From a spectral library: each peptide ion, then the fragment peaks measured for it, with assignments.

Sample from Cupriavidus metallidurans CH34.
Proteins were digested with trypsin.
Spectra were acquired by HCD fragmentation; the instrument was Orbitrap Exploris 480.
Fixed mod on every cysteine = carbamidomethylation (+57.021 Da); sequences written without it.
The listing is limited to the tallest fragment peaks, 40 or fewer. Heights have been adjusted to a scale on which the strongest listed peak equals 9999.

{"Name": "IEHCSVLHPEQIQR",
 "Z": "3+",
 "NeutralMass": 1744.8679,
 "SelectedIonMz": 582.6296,
 "masses": [157.097, 157.134, 175.119, 197.128, 213.087, 215.139, 228.135, 249.098, 267.108, 347.135, 355.162, 380.191, 385.709, 395.203, 501.921, 544.320, 569.287, 597.284, 644.333, 673.362, 683.845, 684.352, 708.331, 711.420, 726.329, 752.381, 759.364, 770.413, 775.416, 811.879, 823.364, 839.407, 864.414, 872.438, 907.479, 936.447, 964.438, 1000.503, 1020.539, 1027.476],
 "heights": [2878, 1753, 3181, 1024, 1094, 1589, 1648, 999, 947, 923, 1026, 1042, 3466, 2590, 1896, 2145, 920, 2013, 959, 1827, 1080, 1606, 1907, 1028, 1830, 1081, 1943, 9999, 1180, 1073, 3195, 1076, 2142, 938, 2008, 1173, 1517, 1142, 1053, 1162],
 "label": ["", "", "y1", "", "", "a2", "", "int(EH-H2O)", "int(EH)", "int(CSV)", "int(PEQ)", "b3", "y6++", "", "y12+++", "y4", "", "", "", "y5", "y11++", "y11++ isotope", "", "", "b6", "y12++", "", "y6", "", "", "", "b7", "", "", "y7", "", "", "", "y8", ""]}
Estimated confidence: 99%

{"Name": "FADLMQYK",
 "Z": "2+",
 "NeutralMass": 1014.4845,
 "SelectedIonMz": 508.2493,
 "masses": [110.071, 120.081, 129.102, 136.076, 147.113, 157.133, 159.076, 175.119, 185.128, 187.071, 191.118, 201.123, 219.112, 229.118, 231.112, 237.135, 258.108, 260.106, 300.155, 302.187, 310.176, 330.181, 334.140, 347.229, 418.208, 420.223, 421.206, 435.233, 462.256, 548.318, 569.276, 575.339, 646.378, 682.358, 685.378, 717.413, 784.447, 797.384, 832.440, 868.421],
 "heights": [1126, 9999, 854, 448, 737, 5219, 640, 806, 1232, 419, 2605, 431, 651, 801, 1804, 404, 603, 679, 817, 626, 831, 1584, 580, 586, 475, 386, 485, 1247, 704, 767, 576, 563, 1008, 427, 1112, 765, 807, 991, 3376, 743],
 "label": ["", "imm F", "y1-H2O", "imm Y", "y1", "", "", "", "", "", "a2", "", "b2", "", "", "", "", "", "int(ADL)", "", "y2", "", "b3", "", "", "y3-H2O", "y3-NH3", "", "", "", "y4", "", "", "y5", "", "", "", "y6", "", "y7"]}
Estimated confidence: 99%

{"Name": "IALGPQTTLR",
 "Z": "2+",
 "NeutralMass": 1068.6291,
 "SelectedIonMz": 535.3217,
 "masses": [115.086, 120.081, 127.087, 129.102, 130.087, 136.076, 143.118, 147.113, 155.082, 157.133, 158.093, 159.092, 171.112, 173.129, 175.119, 183.113, 185.128, 187.144, 217.134, 223.107, 226.119, 242.150, 290.146, 307.163, 358.209, 386.721, 420.237, 438.247, 471.296, 490.300, 518.257, 618.356, 647.299, 715.410, 772.429, 794.364, 850.455, 885.512, 891.423, 956.549],
 "heights": [870, 3774, 1021, 4719, 884, 9999, 1365, 1470, 854, 4550, 1064, 889, 1343, 1159, 4040, 1240, 5722, 785, 859, 1081, 1330, 989, 868, 814, 3459, 854, 947, 1682, 1954, 2351, 961, 1324, 1077, 4211, 8456, 1355, 812, 4340, 1022, 2700],
 "label": ["", "", "int(GP-CO)", "", "", "", "int(LG-CO)", "", "int(GP)", "a2", "y1-NH3", "", "int(LG)", "", "y1", "", "b2", "", "", "", "int(PQ)", "int(ALG)", "", "", "y6++", "y7++", "", "", "", "y4", "", "y5", "", "y6", "y7", "", "", "y8", "", "y9"]}
Estimated confidence: 99%

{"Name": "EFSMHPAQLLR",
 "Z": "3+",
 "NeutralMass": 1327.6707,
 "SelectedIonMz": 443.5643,
 "masses": [141.102, 143.081, 143.118, 147.113, 157.133, 158.092, 159.113, 169.097, 173.128, 175.119, 185.128, 186.091, 191.085, 217.134, 231.113, 235.117, 235.145, 241.111, 249.124, 259.108, 269.106, 288.203, 297.156, 338.127, 349.222, 356.138, 401.288, 408.746, 417.751, 489.268, 512.320, 529.345, 542.362, 600.385, 604.293, 680.411, 697.435, 703.364, 774.402, 834.494],
 "heights": [604, 573, 508, 751, 1277, 541, 525, 748, 493, 2350, 980, 1019, 550, 821, 6235, 621, 498, 495, 1293, 550, 1105, 713, 575, 1667, 862, 1938, 1034, 914, 1238, 854, 567, 742, 622, 1211, 828, 701, 9999, 1229, 858, 748],
 "label": ["int(PA-CO)", "", "", "", "", "y1-NH3", "", "int(PA)", "", "y1", "", "", "", "", "", "int(HP)", "", "int(MH-CO)", "a2", "b2-H2O", "int(MH)", "y2", "int(PAQ)", "int(SMH-H2O)", "y6++", "int(SMH)", "y3", "", "y7++", "", "y4-NH3", "y4", "", "y5", "", "y6-NH3", "y6", "", "", "y7"]}
Estimated confidence: 99%